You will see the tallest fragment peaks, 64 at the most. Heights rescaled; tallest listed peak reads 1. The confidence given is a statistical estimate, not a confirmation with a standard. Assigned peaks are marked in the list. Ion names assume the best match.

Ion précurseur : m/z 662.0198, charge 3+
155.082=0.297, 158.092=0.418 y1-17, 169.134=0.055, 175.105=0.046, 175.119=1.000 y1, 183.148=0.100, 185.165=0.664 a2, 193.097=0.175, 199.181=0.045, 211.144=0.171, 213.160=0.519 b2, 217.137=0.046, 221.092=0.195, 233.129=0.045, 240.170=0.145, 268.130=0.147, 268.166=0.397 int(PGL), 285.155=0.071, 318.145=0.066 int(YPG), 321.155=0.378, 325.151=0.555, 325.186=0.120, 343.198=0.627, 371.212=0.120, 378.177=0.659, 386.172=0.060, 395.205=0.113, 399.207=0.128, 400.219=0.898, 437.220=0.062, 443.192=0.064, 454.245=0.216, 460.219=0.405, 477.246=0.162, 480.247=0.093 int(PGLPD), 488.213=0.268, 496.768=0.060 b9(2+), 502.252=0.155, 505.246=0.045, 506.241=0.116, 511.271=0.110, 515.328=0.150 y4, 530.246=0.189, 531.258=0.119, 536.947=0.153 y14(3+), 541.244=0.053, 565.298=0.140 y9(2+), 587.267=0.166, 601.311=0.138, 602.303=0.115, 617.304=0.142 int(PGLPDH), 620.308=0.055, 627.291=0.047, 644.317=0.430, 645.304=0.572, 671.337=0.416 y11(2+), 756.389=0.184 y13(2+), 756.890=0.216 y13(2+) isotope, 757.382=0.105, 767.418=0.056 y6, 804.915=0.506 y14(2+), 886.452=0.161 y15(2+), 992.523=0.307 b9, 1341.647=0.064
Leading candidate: VIYPGLPDHPQHDLVQR - confident
Mods: none | Elemental formula: C90H138N26O25 | Intensity explained: 39% | Bonds covered: 9 of 16 | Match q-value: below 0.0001 | Precursor neutral mass: 1983.038 Da | Residues the ladder does not order: V1-I2, G5-L6, P7-D8, P10-Q11, H12-D13, L14-Q16

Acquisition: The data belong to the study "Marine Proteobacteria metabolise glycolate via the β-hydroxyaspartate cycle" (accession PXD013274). Taxonomy: Paracoccus denitrificans PD1222. Sample details: strain: PD1222; material: cells; time: mid-exponential phase; extract: SDS lysate, tryptic peptides (SP3). The digesting enzyme was trypsin. Acquisition was done on Q Exactive.